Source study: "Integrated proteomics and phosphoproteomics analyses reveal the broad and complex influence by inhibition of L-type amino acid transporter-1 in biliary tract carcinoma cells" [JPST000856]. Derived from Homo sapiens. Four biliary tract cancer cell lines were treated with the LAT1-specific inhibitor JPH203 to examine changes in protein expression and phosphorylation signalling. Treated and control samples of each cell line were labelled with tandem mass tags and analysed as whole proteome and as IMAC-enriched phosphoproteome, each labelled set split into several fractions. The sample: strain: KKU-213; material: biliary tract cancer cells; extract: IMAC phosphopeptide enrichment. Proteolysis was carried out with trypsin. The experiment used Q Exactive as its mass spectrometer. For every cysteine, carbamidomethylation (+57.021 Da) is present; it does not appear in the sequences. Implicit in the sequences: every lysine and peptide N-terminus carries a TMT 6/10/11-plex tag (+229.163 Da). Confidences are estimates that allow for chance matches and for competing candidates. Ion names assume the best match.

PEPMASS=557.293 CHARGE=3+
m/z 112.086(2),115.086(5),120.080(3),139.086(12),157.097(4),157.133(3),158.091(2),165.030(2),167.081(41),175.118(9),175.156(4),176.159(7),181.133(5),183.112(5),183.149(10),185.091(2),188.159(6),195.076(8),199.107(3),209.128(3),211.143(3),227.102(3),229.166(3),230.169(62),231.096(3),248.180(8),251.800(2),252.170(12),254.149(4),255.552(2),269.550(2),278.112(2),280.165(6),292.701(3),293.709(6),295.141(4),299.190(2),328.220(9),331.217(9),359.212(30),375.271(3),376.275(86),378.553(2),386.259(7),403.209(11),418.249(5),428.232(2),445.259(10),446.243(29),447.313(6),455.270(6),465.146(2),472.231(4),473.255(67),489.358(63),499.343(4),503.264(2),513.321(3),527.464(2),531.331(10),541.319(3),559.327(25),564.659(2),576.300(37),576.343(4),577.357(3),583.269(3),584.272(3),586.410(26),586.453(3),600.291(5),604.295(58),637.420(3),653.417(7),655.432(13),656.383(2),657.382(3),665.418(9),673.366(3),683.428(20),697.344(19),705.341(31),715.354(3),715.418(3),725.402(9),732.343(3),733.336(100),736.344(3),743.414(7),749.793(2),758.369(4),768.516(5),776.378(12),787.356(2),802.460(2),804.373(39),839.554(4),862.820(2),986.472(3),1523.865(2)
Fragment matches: 376.275 y1 +K, 489.358 y2 +L, 586.410 y3 +P, 293.709 y3(2+), 359.212 b1 +E, 473.255 b2 +N, 604.295 b3 +M, 733.336 b4 +E, 804.373 b5 +A, 655.432 y4-H3PO4, 328.220 y4-H3PO4(2+), 768.516 y5-H3PO4, 839.554 y6-H3PO4, 986.472 b7-H3PO4, 331.217 a1, 445.259 a2, 576.300 a3, 705.341 a4, 776.378 a5, 183.149 internal-PL-CO, 211.143 internal-PL, 230.169 cleaved tag
Hits:
* ENMEAIS(ph)PLK: 99%
Mods: phosphorylation on S7; Bonds covered: 8 of 9; Source protein: Actin-like protein 6A (ACTL6A, O96019); Residues: 80-89; Protein's organism: Homo sapiens